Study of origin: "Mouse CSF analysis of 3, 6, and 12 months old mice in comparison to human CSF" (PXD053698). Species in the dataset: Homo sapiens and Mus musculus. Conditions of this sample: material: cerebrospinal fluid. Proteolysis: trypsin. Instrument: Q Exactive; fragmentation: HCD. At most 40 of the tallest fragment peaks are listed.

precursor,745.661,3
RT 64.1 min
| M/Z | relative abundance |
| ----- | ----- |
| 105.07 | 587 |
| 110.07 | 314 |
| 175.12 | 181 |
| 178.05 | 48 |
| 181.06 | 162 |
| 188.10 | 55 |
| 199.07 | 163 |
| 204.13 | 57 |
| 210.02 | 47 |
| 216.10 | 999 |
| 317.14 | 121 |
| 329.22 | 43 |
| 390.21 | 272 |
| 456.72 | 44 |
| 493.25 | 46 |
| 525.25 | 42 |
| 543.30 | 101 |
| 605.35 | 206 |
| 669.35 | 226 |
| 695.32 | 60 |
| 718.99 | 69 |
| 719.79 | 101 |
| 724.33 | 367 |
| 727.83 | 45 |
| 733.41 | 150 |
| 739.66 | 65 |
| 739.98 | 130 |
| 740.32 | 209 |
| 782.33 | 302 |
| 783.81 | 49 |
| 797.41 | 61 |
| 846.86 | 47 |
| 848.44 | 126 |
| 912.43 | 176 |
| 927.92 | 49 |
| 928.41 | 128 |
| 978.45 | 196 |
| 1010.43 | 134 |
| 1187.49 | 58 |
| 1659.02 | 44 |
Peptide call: SQTNLTDC[Carbamidomethyl]PFHDQPHLM[Oxidation]R with a sodium ion in place of a proton (+21.982 Da); the site is not settled
Assignment confidence: 35%
Fragment assignments: 110.07: imm H, 175.12: y1, 188.10: a2, 199.07: b2-17, 216.10: b2, 317.14: b3, 456.72: y7^2, 493.25: y8-64^2, 525.25: y8^2, 605.35: y5-64, 669.35: y5, 719.79: b12^2, 724.33: parent-64^3, 733.41: y6-64, 739.66: parent-18^3, 739.98: parent-17^3, 740.32: parent-17^3 isotope, 782.33: b7, 783.81: b13^2, 797.41: y6, 848.44: y7-64, 912.43: y7, 978.45: y16-64^2, 1010.43: y16^2